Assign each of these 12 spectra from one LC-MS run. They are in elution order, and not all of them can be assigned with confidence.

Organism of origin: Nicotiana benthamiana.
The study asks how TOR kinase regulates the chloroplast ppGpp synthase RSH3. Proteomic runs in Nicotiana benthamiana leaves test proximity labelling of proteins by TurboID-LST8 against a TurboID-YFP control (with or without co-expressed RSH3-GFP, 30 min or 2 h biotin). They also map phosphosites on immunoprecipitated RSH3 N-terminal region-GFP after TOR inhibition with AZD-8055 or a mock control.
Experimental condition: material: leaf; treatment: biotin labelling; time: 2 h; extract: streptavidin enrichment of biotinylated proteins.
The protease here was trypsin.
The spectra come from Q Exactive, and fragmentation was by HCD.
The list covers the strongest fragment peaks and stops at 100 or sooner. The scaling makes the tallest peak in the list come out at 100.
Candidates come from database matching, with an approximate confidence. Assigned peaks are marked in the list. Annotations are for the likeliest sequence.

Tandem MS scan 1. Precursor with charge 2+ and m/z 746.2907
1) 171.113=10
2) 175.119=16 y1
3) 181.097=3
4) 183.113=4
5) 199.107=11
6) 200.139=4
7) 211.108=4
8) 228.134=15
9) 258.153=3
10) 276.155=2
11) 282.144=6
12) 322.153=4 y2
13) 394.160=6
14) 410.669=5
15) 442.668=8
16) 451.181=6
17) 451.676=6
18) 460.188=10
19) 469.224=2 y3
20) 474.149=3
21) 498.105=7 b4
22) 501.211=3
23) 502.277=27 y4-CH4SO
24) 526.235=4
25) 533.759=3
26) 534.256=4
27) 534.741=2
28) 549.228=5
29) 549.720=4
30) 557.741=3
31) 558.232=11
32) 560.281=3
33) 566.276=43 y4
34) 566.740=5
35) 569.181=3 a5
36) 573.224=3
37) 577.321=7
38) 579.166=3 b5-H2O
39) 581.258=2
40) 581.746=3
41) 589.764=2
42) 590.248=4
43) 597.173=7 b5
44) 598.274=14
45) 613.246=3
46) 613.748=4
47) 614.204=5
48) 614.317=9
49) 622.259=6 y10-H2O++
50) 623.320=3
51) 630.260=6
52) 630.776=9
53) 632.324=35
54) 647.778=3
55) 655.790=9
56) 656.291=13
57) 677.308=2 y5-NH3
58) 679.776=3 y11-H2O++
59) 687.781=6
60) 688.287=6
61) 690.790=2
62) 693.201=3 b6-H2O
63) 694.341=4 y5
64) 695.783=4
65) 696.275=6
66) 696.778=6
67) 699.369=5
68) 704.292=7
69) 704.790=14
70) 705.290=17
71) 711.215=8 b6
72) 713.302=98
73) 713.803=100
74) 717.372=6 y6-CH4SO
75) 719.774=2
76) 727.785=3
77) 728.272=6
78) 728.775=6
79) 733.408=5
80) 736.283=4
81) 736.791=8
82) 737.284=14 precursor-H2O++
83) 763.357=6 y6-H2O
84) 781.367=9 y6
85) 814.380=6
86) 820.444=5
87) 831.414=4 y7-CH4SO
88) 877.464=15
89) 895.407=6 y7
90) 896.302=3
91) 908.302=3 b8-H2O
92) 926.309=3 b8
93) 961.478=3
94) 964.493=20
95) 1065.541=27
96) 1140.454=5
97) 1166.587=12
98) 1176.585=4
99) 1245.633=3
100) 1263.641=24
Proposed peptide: DDENVNSQPFM(+15.99)R plus an aluminium ion in place of three protons (+23.958 Da), site not determined (probable, 90%)

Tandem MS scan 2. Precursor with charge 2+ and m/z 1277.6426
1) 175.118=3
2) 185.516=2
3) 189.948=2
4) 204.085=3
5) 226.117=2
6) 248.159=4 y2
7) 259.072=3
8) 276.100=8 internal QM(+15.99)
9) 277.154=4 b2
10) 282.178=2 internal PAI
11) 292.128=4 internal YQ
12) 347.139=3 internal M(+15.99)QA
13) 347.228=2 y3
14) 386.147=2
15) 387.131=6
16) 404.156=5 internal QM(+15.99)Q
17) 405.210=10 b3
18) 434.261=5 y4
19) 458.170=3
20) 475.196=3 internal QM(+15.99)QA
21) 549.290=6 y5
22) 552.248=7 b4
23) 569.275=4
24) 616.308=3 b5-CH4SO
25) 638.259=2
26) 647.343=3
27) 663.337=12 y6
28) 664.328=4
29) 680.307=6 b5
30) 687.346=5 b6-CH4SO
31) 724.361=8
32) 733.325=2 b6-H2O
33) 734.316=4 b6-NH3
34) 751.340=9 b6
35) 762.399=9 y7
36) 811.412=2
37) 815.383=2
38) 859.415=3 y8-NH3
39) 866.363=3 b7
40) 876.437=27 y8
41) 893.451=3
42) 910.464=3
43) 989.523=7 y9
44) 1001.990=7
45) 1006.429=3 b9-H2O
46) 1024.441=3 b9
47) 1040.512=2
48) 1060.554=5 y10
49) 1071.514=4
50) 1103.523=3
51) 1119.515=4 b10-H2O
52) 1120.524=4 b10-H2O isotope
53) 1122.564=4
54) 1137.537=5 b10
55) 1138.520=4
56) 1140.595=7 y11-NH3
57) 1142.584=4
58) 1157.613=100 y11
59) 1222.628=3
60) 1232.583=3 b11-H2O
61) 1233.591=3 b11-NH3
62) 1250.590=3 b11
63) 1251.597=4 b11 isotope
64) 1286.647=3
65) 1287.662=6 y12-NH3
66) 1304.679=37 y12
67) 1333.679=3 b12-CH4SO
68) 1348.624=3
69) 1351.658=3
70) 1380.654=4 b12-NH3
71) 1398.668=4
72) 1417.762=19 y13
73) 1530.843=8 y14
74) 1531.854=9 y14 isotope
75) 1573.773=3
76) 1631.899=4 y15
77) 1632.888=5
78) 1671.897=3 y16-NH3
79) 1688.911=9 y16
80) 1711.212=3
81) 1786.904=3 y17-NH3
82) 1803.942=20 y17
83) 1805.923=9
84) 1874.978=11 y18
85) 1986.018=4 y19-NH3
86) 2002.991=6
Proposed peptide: LYQM(+15.99)QAN(+0.98)GTLLFPAINVNDSVTK (secure, 99%)
Formula: C113H180N28O37S | Theoretical neutral mass: 2553.2785 Da | Bonds covered: 20 of 22 | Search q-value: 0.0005 | Order not fixed by the main ion series: L1-Y2, T22-K23

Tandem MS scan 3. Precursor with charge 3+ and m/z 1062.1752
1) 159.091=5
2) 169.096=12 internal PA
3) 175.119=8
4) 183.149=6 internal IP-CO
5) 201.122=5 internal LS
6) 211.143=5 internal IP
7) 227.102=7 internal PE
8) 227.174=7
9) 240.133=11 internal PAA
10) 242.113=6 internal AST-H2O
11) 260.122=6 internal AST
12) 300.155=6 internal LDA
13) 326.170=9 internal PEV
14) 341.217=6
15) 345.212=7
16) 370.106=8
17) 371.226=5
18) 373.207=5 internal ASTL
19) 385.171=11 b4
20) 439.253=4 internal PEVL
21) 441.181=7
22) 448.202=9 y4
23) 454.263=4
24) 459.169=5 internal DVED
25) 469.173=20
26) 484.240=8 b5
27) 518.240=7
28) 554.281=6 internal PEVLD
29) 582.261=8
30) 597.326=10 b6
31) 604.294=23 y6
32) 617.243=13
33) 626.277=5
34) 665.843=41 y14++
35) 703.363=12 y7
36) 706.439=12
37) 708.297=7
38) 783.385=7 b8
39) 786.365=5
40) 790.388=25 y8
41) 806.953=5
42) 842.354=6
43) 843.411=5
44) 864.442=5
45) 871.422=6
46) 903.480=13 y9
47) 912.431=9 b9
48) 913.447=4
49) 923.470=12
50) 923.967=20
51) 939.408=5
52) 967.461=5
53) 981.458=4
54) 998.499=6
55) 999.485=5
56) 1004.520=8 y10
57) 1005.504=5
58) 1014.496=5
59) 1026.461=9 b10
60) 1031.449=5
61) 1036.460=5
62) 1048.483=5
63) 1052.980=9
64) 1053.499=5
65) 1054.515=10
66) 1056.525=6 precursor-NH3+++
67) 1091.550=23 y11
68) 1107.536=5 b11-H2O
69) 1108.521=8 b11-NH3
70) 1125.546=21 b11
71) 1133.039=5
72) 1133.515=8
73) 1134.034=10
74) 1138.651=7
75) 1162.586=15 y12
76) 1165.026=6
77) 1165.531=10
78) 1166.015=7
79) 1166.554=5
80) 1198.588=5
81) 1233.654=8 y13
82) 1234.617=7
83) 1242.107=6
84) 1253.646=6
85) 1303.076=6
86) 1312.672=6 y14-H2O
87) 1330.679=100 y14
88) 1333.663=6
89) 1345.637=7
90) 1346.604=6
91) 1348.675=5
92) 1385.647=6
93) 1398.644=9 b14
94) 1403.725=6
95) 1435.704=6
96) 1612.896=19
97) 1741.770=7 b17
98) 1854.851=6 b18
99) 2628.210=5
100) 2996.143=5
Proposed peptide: ASPEVLDAENVSADVEDIPAASTLSVGVDADK (probable, 90%)
Formula: C134H218N34O55 | Theoretical neutral mass: 3183.5307 Da | Bonds covered: 19 of 31 | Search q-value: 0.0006 | Order not fixed by the main ion series: A1-E4, D7-A8, S12-D14, V15-D17, G27-V28, D29-K32

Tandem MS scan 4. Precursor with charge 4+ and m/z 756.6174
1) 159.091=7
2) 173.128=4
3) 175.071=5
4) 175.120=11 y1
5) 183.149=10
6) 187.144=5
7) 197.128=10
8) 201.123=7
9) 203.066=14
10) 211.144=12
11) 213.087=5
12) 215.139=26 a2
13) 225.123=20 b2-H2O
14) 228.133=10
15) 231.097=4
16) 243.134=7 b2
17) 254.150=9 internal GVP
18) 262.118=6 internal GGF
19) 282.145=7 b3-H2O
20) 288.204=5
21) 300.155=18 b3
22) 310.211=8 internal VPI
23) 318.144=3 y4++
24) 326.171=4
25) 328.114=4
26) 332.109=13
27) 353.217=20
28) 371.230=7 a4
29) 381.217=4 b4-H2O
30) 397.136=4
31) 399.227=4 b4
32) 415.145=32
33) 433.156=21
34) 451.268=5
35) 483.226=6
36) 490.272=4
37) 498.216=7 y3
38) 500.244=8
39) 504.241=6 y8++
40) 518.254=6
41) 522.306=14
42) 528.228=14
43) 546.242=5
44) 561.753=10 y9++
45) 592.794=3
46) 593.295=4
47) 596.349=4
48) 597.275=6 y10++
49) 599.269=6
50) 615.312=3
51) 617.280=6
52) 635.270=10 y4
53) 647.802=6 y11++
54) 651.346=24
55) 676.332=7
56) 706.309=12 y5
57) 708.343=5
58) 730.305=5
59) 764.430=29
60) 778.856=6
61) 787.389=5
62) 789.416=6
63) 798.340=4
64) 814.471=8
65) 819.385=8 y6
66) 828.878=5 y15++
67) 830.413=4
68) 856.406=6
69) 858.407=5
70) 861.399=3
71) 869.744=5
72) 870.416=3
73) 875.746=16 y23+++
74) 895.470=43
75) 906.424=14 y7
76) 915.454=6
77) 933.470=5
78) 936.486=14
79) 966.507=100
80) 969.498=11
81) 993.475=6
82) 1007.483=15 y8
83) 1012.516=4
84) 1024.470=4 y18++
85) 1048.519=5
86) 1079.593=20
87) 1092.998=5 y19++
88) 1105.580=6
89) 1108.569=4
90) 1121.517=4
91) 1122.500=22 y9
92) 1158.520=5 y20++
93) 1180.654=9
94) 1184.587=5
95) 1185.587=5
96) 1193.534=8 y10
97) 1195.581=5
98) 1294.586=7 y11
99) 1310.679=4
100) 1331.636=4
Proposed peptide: ELGVPIVMHDYLTGGFTAN(+0.98)TSLAHYC(+57.02)R (secure, 99%)
Formula: C134H203N35O41S2 | Theoretical neutral mass: 3022.4317 Da | Bonds covered: 17 of 26 | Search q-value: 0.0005 | Order not fixed by the main ion series: E1-L2, P5-V7, D10-L12, T13-F16, Y25-C26

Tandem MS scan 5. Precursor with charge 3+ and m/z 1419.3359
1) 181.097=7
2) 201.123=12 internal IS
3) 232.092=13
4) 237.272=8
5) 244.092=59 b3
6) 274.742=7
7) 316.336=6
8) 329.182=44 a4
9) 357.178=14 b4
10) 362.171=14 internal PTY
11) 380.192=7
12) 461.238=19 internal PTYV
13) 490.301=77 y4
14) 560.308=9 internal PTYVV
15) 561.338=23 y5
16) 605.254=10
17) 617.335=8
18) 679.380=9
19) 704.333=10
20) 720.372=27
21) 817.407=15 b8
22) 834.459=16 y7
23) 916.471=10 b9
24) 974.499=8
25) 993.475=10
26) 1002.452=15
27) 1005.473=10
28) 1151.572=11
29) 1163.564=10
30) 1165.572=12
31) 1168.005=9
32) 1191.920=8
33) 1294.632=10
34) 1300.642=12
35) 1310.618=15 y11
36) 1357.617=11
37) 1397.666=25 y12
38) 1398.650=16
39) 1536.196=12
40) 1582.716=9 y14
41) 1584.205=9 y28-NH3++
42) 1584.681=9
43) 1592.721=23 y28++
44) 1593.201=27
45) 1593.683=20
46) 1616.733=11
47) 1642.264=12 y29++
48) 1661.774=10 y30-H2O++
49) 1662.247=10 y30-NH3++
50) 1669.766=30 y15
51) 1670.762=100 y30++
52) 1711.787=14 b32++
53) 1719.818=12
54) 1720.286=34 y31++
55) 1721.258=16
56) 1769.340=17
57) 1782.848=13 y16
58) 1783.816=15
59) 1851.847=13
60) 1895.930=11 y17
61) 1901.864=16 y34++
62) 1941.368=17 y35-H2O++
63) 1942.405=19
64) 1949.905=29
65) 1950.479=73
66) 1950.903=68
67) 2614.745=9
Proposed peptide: GADIPTYVVGVN(+0.98)EQDYSHEVADIISNASC(+57.02)TTNC(+57.02)LAPFVK (uncertain, 40%); GADIPTYVVGVNEQ(+0.98)DYSHEVADIISNASC(+57.02)TTNC(+57.02)LAPFVK (outside chance, 35%)

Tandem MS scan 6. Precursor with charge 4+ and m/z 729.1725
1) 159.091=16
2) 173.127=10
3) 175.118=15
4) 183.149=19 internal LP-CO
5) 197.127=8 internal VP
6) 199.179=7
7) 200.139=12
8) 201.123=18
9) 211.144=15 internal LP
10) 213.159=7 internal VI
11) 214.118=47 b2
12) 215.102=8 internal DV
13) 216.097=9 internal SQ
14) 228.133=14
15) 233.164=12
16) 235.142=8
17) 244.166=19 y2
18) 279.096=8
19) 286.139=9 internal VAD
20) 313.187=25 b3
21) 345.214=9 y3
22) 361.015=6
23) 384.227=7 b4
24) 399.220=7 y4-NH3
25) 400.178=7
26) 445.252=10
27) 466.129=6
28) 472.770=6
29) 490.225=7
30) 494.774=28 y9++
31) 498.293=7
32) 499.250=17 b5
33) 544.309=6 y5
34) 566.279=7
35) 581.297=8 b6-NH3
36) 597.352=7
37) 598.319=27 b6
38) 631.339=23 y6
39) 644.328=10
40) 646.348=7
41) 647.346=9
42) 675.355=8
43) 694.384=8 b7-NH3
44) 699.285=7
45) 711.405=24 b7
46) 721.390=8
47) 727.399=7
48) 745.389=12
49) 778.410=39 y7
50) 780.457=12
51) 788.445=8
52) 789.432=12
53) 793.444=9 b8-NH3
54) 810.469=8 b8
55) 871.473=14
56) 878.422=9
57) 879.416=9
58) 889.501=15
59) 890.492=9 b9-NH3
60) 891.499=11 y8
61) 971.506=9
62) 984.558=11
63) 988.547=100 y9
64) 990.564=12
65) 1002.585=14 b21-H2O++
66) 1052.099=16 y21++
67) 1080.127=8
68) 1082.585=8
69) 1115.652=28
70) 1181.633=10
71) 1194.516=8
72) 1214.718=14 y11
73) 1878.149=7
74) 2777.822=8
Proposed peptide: VNVADVIVPVVGGHAGITILPLFSQATPK selected as M+1 (secure, 99%)
Formula: C135H222N34O37 | Theoretical neutral mass: 2911.6535 Da | Bonds covered: 15 of 28 | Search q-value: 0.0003 | Order not fixed by the main ion series: V1-N2, P9-T18, Q25-A26, P28-K29

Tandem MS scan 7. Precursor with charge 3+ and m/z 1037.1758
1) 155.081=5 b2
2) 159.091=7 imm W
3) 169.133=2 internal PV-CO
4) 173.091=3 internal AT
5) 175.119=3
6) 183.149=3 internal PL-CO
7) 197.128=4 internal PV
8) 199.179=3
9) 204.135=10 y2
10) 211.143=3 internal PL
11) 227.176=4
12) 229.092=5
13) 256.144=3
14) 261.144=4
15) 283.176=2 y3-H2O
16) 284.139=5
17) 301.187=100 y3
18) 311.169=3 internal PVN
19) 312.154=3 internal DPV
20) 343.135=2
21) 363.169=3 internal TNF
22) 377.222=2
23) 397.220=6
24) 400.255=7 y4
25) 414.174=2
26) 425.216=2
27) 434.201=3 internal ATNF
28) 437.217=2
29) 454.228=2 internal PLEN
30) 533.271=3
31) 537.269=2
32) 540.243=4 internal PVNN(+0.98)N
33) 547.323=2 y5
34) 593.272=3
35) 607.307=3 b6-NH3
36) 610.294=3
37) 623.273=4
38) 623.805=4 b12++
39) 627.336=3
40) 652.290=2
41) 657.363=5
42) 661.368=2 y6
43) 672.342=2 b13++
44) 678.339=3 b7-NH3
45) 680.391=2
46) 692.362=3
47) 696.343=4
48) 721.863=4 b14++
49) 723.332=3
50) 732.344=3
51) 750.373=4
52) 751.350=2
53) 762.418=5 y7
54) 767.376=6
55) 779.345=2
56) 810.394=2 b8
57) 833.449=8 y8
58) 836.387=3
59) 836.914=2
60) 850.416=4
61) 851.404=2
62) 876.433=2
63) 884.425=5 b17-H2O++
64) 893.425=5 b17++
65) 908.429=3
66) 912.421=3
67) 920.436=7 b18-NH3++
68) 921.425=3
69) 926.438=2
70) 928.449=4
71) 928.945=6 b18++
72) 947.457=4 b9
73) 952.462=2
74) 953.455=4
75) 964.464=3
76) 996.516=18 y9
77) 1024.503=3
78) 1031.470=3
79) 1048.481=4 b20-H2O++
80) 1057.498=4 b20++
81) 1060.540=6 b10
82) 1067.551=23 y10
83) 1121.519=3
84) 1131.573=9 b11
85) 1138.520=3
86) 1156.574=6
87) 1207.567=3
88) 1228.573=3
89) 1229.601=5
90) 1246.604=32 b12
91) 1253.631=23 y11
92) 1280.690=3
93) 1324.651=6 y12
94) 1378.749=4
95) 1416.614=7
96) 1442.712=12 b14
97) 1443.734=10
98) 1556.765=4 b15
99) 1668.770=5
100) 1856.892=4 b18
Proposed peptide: GPLENLADHLADPVNN(+0.98)NAWAYATNFVPGK (uncertain, 55%); GPLENLADHLADPVNNN(+0.98)AWAYATNFVPGK (outside chance, 25%); GPLENLADHLADPVN(+0.98)NNAWAYATNFVPGK (outside chance, 10%); GPLENLADHLADPVNNNAWAYATNFVPGK selected as M+1 (outside chance, 5%)

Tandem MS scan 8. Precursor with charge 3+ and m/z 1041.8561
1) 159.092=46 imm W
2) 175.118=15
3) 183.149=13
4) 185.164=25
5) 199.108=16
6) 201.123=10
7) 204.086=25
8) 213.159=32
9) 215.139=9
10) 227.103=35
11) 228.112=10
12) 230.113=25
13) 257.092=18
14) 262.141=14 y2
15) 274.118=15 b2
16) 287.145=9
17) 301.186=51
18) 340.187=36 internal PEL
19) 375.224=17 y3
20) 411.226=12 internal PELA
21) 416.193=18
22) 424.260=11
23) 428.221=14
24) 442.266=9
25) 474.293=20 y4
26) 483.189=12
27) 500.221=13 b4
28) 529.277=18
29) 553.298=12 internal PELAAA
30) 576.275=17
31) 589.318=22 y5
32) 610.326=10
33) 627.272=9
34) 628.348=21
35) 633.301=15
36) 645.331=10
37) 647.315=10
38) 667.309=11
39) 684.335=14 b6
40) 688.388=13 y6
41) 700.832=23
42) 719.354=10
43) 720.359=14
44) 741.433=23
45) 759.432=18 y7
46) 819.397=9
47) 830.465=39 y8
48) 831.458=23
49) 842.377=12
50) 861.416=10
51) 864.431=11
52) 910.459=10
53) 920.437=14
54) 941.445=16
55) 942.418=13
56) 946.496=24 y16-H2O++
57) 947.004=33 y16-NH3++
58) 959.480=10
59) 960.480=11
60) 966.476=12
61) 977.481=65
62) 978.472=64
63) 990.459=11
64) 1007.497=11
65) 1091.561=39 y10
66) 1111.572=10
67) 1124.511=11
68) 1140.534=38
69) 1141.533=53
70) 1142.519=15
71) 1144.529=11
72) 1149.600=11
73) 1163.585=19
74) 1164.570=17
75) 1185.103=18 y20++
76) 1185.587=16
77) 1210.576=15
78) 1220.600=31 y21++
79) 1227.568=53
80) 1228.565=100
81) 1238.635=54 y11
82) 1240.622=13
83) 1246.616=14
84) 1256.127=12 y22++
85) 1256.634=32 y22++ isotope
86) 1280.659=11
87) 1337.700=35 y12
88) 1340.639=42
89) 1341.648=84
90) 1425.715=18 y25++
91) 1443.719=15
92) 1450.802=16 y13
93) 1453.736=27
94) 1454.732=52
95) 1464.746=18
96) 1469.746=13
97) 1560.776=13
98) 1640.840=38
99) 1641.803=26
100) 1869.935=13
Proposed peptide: WSPELAAAC(+57.02)EVW(+15.99)KEIVFNFAAVDVLDK (favoured, 70%)

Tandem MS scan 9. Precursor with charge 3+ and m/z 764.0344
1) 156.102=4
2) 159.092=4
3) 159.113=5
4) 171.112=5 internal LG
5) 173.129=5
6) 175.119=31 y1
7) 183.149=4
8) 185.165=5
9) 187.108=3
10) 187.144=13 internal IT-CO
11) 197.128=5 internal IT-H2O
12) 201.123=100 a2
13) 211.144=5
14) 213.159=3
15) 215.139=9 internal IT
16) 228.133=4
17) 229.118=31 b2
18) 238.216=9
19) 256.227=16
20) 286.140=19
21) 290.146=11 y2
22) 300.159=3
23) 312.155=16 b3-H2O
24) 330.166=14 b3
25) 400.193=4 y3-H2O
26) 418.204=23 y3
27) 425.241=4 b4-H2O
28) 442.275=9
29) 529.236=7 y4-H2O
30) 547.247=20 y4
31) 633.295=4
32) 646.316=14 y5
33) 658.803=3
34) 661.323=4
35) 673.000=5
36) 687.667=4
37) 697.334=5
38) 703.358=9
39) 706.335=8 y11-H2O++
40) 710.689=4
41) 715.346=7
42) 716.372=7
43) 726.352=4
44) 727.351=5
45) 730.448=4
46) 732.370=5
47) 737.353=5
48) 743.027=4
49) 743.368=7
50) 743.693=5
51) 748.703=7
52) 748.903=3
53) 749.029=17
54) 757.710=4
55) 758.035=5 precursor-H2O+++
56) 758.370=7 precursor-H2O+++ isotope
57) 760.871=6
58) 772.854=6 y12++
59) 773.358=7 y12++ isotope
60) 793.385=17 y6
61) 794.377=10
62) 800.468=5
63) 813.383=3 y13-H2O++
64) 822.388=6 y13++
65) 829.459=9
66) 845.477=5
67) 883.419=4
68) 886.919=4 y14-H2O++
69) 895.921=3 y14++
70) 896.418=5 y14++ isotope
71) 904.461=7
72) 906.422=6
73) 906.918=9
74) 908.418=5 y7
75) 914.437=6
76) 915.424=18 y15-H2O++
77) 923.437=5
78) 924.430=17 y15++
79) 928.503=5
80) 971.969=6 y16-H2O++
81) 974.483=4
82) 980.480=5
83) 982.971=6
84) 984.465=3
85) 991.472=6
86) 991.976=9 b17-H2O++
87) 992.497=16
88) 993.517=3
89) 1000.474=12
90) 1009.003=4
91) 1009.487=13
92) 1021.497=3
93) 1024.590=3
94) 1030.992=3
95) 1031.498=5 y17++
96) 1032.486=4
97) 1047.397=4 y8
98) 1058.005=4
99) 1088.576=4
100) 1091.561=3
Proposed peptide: DITLGFVDLLRDDFVEQDR with an aluminium ion in place of three protons (+23.958 Da) (unlocalised) (probable, 90%)

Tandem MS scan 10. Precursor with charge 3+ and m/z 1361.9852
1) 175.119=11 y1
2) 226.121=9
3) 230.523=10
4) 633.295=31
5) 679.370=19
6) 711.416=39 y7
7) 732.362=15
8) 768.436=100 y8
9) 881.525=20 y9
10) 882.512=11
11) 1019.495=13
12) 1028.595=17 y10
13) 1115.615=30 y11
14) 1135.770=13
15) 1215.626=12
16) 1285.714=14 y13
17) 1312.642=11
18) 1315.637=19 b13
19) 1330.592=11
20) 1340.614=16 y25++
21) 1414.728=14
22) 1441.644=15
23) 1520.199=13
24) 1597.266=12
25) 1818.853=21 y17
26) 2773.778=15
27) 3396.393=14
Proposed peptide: SGSQAIHPGYGFLSESADFAQLC(+57.02)EDEGLSFIGPPASAIR selected as M+2 (probable, 90%)
Formula: C180H269N47O60S | Theoretical neutral mass: 4080.9164 Da | Bonds covered: 10 of 38 | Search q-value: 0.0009 | Order not fixed by the main ion series: S1-L13, E15-L22, C23-E26, G27-L28, P33-I38

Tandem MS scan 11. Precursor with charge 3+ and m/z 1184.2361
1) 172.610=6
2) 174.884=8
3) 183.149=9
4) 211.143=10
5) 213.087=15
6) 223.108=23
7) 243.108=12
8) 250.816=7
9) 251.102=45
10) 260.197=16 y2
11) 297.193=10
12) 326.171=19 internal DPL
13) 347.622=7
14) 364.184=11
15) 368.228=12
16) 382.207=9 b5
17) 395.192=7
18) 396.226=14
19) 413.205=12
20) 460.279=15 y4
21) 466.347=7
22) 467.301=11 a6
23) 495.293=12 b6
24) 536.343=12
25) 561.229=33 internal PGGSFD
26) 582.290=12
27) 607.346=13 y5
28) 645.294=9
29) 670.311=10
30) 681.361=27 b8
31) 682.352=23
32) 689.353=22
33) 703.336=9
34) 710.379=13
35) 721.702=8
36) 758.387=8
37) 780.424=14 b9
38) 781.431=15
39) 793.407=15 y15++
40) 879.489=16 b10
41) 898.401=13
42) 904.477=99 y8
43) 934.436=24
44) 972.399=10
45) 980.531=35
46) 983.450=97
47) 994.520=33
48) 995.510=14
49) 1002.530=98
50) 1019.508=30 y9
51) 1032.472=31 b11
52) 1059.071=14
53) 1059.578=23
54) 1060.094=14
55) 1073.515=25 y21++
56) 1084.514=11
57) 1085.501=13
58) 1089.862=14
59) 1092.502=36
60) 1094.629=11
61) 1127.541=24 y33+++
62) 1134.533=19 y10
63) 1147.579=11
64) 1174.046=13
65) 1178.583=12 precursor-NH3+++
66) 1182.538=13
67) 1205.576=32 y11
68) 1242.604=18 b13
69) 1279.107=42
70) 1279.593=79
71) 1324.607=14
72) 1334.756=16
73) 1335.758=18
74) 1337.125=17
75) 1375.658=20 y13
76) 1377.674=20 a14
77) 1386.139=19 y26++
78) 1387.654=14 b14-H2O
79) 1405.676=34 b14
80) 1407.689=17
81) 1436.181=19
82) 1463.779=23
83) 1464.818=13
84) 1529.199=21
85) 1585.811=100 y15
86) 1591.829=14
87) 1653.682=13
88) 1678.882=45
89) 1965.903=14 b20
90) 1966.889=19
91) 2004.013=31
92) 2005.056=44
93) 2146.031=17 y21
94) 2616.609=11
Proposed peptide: VAGGPLGEVVDPLYPGGSFDPLGLADDPEAFAELK with a calcium ion in place of two protons (+37.947 Da) (unlocalised) (probable, 90%)

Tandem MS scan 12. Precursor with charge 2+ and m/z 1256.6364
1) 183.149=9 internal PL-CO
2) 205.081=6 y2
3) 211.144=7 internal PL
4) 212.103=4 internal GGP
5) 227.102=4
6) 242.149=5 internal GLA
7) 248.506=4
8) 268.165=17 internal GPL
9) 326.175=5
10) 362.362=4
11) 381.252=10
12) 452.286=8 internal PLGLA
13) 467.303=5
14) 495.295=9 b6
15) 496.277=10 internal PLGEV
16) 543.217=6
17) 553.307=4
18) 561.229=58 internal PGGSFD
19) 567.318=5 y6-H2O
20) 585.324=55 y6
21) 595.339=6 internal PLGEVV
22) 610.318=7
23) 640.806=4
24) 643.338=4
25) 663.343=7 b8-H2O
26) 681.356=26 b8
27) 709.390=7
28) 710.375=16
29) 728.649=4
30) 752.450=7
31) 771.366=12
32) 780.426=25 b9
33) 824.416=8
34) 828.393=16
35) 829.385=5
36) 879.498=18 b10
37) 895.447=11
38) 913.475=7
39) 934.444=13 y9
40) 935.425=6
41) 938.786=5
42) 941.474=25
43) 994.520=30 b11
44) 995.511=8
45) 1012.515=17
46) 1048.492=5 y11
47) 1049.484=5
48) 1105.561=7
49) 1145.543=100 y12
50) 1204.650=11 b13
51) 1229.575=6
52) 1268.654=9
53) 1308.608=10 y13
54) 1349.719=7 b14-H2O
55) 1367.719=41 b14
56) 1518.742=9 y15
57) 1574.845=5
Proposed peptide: VAGGPLGEVVDPLYPGGSFDPLGLAD (probable, 90%)
Formula: C115H174N26O37 | Theoretical neutral mass: 2511.2533 Da | Bonds covered: 11 of 25 | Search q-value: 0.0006 | Order not fixed by the main ion series: V1-L6, G7-E8, P12-L13, S18-D20, P21-L24, A25-D26